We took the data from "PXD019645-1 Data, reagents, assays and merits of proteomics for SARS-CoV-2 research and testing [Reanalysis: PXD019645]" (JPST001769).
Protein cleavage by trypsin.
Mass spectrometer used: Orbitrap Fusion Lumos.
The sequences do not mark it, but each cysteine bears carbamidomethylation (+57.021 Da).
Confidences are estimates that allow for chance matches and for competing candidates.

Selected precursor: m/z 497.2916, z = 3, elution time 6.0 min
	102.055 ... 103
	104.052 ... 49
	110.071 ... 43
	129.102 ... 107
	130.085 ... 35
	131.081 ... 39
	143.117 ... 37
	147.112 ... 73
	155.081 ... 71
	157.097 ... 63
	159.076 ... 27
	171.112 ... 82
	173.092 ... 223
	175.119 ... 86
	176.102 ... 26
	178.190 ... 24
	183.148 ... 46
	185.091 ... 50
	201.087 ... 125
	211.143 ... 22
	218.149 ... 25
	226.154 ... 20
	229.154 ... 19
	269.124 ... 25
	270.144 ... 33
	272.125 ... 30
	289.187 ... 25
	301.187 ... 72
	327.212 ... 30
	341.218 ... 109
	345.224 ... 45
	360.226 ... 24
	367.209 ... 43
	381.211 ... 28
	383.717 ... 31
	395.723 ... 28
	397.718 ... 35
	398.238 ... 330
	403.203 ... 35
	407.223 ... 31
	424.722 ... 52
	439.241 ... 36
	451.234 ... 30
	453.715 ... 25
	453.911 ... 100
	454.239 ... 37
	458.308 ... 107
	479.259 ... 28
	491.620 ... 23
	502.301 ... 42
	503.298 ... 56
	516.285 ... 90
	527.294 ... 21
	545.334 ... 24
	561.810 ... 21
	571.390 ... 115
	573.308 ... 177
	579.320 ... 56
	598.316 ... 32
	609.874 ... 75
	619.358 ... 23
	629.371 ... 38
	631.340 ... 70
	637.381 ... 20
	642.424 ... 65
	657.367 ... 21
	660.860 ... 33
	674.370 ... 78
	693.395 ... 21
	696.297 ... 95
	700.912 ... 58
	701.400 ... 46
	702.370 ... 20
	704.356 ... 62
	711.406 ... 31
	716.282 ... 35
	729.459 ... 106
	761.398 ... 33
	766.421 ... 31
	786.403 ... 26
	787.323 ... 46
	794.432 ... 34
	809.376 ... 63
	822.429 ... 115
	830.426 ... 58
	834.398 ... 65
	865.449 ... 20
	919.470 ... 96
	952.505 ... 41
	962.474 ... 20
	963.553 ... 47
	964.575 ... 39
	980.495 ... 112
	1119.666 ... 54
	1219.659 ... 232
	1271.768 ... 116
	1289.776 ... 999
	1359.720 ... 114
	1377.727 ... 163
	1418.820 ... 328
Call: AEAVRPHSALLAVR
Probability correct: 0.99
Theoretical neutral mass: 1488.8525 Da; Error: +0.3 ppm; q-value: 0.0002; Order not shown by the fragments: P6-H7, A12-V13
Assignments: y1 = 175.119, y3 = 345.224, y4 = 458.308, y5 = 571.390, y6 = 642.424, y7 = 729.459, y10 = 1119.666, y11++ = 609.874, y12 = 1289.776, y13 = 1418.820, b2 = 201.087, b3 = 272.125, b5 = 527.294, b7 = 761.398, b8++ = 424.722, b9 = 919.470, y3-H2O = 327.212, y12-H2O = 1271.768, y13-H2O++ = 700.912, y13-NH3++ = 701.400, b8-H2O = 830.426, b9-H2O++ = 451.234, a2 = 173.092, prec-NH3+++ = 491.620, SA-CO internal = 131.081, AV-CO internal = 143.117, SA internal = 159.076, AV internal = 171.112, PHSALL internal = 619.358, imm(E) = 102.055, imm(H) = 110.071